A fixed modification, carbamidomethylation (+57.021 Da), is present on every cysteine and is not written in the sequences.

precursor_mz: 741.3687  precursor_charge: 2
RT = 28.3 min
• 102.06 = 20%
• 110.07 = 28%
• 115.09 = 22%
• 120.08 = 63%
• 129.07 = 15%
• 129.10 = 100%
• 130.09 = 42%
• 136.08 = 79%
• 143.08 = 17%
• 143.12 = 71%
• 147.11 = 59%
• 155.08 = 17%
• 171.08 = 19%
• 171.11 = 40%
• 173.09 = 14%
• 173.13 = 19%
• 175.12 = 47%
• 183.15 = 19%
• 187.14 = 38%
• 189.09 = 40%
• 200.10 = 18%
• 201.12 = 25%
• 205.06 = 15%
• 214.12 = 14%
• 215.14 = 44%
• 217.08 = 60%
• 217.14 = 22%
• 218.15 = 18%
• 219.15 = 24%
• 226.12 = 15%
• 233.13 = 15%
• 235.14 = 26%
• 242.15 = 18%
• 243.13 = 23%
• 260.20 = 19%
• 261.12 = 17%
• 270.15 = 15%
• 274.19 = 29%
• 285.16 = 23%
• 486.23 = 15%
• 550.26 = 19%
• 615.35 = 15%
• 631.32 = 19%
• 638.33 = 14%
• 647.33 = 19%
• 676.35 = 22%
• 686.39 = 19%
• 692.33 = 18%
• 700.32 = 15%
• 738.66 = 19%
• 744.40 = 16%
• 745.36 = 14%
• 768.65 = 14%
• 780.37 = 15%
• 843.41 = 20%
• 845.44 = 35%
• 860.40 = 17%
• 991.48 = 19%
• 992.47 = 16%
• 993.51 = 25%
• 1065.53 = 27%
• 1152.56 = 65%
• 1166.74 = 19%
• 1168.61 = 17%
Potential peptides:
#1 SEISGYTLQNDVR [almost certain, 99%]
Calculated mass: 1480.7158 Da | Explained intensity: 27% | Bond coverage: 8 of 12 | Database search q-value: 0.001 | Protein: Bacterial Ig domain-containing protein (ANACAC_02951, B0MHI9) | Precursor neutral mass: 1480.723 Da | Order taken from the database: S1-E2, G5-Y6, Q9-D11
Annotated peaks: 102.06 is immonium E, 136.08 is immonium Y, 175.12 is y1, 189.09 is a2, 217.08 is b2, 274.19 is y2, 486.23 is y4-17, 631.32 is y5, 744.40 is y6, 845.44 is y7, 991.48 is y8-17, 1065.53 is y9, 1152.56 is y10

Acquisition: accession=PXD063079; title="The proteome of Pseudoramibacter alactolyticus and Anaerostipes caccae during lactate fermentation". The study's record names Anaerostipes caccae and Pseudoramibacter alactolyticus. Recorded for this sample: material: cells; time: mid-exponential phase. Proteins were digested with trypsin. These are HCD spectra acquired on Q Exactive.